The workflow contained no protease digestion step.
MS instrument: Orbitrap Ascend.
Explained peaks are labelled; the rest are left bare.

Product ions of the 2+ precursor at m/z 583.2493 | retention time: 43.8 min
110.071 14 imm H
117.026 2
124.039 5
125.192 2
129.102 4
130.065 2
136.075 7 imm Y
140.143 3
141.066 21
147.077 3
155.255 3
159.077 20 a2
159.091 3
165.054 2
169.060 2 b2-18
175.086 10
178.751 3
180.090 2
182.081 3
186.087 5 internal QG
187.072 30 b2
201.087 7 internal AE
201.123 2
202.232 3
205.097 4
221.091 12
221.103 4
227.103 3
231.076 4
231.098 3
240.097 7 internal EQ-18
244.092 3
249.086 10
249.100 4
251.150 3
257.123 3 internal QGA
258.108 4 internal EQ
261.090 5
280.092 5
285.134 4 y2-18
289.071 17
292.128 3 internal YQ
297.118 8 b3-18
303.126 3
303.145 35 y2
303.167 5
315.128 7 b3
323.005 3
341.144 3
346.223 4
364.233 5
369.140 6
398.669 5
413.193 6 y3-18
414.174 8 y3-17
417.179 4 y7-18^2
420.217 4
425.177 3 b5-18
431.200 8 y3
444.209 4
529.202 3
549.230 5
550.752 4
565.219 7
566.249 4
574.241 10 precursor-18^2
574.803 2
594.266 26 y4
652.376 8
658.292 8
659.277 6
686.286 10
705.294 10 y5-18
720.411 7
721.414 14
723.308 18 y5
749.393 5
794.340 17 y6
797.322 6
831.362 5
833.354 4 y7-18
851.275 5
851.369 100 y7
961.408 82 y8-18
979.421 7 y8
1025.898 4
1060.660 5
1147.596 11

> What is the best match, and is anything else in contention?
GEQGAEYQHF 99%